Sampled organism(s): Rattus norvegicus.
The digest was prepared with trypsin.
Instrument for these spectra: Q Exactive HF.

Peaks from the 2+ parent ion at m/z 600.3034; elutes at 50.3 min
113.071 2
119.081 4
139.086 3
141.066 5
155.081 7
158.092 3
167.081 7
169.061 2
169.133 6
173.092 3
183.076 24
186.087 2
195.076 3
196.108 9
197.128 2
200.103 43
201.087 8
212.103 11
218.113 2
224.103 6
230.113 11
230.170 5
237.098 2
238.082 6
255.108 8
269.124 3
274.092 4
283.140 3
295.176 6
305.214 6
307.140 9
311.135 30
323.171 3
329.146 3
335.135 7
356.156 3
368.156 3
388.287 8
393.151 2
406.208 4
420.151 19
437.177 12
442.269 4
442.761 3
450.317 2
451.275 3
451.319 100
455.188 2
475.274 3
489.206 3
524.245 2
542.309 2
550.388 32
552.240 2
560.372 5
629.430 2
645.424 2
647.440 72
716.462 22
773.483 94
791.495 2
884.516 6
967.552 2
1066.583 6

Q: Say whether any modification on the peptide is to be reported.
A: Yes, the peptide has acetylation on the N-terminus, phosphorylation on S5 and a TMTpro tag on K8.

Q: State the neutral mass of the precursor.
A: 1198.592 Da, i.e. (m/z − 1.00728) × 2.

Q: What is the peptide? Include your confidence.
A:
- (ac)-GTQGS(ph)PVK(tmtpro)	99%

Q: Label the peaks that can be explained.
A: y1 = 451.319; y2 = 550.388; y3 = 647.440; b2 = 201.087; b3 = 329.146; y3-H2O = 629.430; y4-H3PO4 = 716.462; y5-H3PO4 = 773.483; y6-H3PO4^2 = 451.275; b2-H2O = 183.076; b3-H2O = 311.135; b4-H2O = 368.156; b5-H3PO4 = 455.188; b6-H3PO4 = 552.240; a2 = 173.092; internal QG-CO = 158.092; internal PV-CO = 169.133; internal QG = 186.087; internal PV = 197.128; internal TQ-H2O = 212.103; internal TQ = 230.113; intact tag = 305.214

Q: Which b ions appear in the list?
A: b2 and b3.

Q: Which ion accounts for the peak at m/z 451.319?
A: That's y1 at m/z 451.319, in other words the last residue (K), charge 1+.

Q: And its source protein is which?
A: small monomeric GTPase (Rab40c, Q6Y2E6), residues 2 to 9.